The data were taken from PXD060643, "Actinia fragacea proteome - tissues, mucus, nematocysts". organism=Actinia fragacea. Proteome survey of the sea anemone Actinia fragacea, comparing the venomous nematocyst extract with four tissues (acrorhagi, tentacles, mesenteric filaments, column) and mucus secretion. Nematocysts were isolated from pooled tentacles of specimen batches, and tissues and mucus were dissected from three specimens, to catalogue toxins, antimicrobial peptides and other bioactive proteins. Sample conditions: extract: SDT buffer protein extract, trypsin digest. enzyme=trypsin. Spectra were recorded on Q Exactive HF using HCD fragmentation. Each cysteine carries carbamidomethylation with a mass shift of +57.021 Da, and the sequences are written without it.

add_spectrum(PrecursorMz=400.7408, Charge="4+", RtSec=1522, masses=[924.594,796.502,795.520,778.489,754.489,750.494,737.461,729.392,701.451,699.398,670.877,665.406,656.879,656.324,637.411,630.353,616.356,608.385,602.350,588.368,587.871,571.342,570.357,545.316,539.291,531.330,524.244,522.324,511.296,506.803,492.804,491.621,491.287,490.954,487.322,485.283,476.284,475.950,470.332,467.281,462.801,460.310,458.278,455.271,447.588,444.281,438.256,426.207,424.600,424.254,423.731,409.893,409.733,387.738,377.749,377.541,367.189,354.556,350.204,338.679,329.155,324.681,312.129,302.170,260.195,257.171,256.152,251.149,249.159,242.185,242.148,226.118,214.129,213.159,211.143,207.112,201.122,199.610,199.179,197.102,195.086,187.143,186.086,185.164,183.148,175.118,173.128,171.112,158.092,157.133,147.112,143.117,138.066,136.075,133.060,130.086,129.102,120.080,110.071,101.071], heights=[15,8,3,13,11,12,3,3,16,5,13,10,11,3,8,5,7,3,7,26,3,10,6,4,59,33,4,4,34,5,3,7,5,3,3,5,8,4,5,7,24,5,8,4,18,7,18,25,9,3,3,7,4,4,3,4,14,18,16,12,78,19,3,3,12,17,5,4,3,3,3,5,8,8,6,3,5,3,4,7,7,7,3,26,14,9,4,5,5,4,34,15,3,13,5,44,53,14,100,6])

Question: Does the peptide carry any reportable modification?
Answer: Nope.

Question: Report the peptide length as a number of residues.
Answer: Number of residues: 14.

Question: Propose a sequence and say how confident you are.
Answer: GRDPLHGIQRPLLK (secure, 99%)

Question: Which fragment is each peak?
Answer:
| m/z | ion |
|---|---|
| 110.071 | imm H |
| 329.155 | b3 |
| 539.291 | b5 |
| 129.102 | y1-18 |
| 130.086 | y1-17 |
| 511.296 | a5 |
| 147.112 | y1 |
| 531.330 | y9^2+ |
| 426.207 | b4 |
| 462.801 | y8^2+ |
| 447.588 | b12^3+ |
| 354.556 | y9^3+ |
| 924.594 | y8 |
| 143.117 | internal-GI-28 |
| 367.189 | b7^2+ |
| 183.148 | internal-PL-28 |
| 670.877 | b12^2+ |
| 260.195 | y2 |
| 338.679 | b6^2+ |
| 754.489 | y6 |
| 424.600 | y11^3+ |
| 214.129 | b2 |
| 409.893 | b11^3+ |
| 197.102 | b2-17 |
| 187.143 | y3^2+ |
| 195.086 | internal-HG |
| 211.143 | internal-PL |
| 101.071 | imm Q |
| 470.332 | y4 |
| 171.112 | internal-GI |
| 485.283 | b13^3+ |
| 455.271 | internal-GIQR |
| 377.541 | b10^3+ |
| 251.149 | internal-LH |
| 377.749 | y6^2+ |
| 242.185 | y2-18 |
| 423.731 | b8^2+ |
| 737.461 | y6-17 |
| 242.148 | internal-IQ |
| 587.871 | y10^2+ |
| 312.129 | b3-17 |

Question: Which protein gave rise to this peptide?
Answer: Uncharacterized protein LOC116296656 (LOC116296656, A0A6P8I6C6, Actinia tenebrosa), residues 82 to 95.

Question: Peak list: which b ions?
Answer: b2, b3, b4, b5, b6, b7, b8, b10, b11, b12 and b13.

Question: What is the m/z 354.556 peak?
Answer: That peak, m/z 354.556, is y9^3+: the last 9 residues (HGIQRPLLK), charge 3+.

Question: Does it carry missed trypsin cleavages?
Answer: 1, after R2.